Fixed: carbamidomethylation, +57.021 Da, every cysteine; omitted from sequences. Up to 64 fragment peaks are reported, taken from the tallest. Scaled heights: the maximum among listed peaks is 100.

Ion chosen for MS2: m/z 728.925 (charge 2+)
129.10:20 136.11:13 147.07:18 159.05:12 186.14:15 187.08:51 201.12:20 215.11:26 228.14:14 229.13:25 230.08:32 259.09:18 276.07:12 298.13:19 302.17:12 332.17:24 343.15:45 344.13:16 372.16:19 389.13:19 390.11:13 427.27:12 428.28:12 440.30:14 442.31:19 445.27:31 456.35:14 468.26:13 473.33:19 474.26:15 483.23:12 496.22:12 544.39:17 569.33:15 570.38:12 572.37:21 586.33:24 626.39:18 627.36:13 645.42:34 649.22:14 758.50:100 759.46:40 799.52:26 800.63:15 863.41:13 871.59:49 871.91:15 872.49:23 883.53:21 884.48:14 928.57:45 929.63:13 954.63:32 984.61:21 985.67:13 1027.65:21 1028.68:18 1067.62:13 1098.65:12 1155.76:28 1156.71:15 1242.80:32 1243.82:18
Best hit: DVSGNLILTVLGQK (confidence 99%)
Molecular formula: C64H113N17O21
Intensity explained: 46%
Cleavages seen: 11 of 13
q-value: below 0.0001
Taxon: Nitrosopumilus maritimus
Stretches of unproven order: D1-V2, G12-Q13
Explained peaks: 147.07 y(1), 332.17 y(3), 445.27 y(4), 544.39 y(5), 645.42 y(6), 758.50 y(7), 871.59 y(8), 984.61 y(9), 1098.65 y(10), 1155.76 y(11), 1242.80 y(12), 215.11 b(2), 302.17 b(3), 473.33 b(5), 586.33 b(6), 129.10 y(1)-H2O, 427.27 y(4)-H2O, 187.08 a(2), 569.33 b(6)-NH3 or y(11)-H2O^2+, 759.46 y(7) isotope, 985.67 y(9) isotope, 1156.71 y(11) isotope, 1243.82 y(12) isotope

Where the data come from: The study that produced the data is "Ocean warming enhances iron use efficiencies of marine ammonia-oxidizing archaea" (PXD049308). The sample was obtained from Nitrosopumilus maritimus SCM1. Sample details: strain: SCM1; material: whole cells; medium: trace metal clean medium with 1 mM ammonia. The enzyme used for digestion was trypsin. The spectra were recorded on Orbitrap Fusion. MS2 resolution: low (0.5 m/z tolerance).